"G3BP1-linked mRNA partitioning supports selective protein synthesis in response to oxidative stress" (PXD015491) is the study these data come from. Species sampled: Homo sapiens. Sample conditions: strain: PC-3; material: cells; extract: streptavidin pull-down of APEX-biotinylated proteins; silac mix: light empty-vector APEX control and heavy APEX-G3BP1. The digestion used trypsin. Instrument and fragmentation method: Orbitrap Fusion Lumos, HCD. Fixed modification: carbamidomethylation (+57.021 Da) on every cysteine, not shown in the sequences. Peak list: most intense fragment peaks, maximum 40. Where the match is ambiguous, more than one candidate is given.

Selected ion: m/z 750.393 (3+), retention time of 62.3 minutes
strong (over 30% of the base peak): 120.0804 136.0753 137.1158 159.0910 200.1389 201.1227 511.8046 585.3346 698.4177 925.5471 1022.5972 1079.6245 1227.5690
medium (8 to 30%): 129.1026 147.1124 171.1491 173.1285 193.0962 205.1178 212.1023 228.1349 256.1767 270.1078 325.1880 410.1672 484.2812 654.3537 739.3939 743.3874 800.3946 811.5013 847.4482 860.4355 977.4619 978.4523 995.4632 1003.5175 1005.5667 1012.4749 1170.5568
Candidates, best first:
1. K[Label:13C(6)15N(2)]IWCFGPDGTGPNILTDITK[Label:13C(6)15N(2)]: very strong, 99%
Mods: a heavy SILAC label on K1 and a heavy SILAC label on K20; Calculated monoisotopic mass: 2248.1533 Da; Intensity explained: 70%; Cleavages seen: 11 of 19; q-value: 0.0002; Species: Homo sapiens; Precursor neutral mass: 2248.157 Da; Order not fixed by the main ion series: K1-F5, P7-D8, G9-T10, D17-I18, T19-K20
Peak identities:
immonium F: 120.08
y1-H2O: 137.12
immonium W: 159.09
internal-NI-CO: 200.14
internal-PN: 212.10
internal-NI: 228.13
y2: 256.18
internal-GPD: 270.11
internal-PNI: 325.19
y4: 484.28
y9²⁺: 511.80
y5: 585.33
y6: 698.42
b5: 743.39
b6: 800.39
y7: 811.50
y8: 925.55
b8-NH3: 995.46
y9-NH3: 1005.57
b8: 1012.47
y9: 1022.60
y10: 1079.62
b10: 1170.56
b11: 1227.57